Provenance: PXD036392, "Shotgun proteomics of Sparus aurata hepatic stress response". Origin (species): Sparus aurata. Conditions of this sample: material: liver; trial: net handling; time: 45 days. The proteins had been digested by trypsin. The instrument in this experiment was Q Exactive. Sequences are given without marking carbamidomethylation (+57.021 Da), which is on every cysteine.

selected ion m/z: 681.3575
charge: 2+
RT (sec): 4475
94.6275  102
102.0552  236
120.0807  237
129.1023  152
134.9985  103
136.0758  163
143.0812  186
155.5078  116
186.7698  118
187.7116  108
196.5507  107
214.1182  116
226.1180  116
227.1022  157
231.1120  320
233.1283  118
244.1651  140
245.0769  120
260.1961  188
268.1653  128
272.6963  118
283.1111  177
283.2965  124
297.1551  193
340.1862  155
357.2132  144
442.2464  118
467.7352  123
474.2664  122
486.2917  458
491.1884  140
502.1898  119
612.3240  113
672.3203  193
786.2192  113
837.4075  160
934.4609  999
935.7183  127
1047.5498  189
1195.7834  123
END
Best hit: AAATLPYAEGLER, probability 99%
PTMs: none | Elemental formula: C60H96N16O20 | Monoisotopic mass: 1360.6987 Da | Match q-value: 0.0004 | Protein match: Peroxisomal bifunctional enzyme (EHHADH, A0A671Z256) | Residues whose order the peaks leave open: Y7-E9, G10-R13
Assignments: 474.2664 [y4]; 837.4075 [y7 +YAE]; 934.4609 [y8 +P]; 467.7352 [y8++]; 1047.5498 [y9 +L]; 143.0812 [b2 +AA]; 214.1182 [b3 +A]; 297.1551 [b4-H2O]; 357.2132 [int AATL]; 102.0552 [immonium E]; 136.0758 [immonium Y]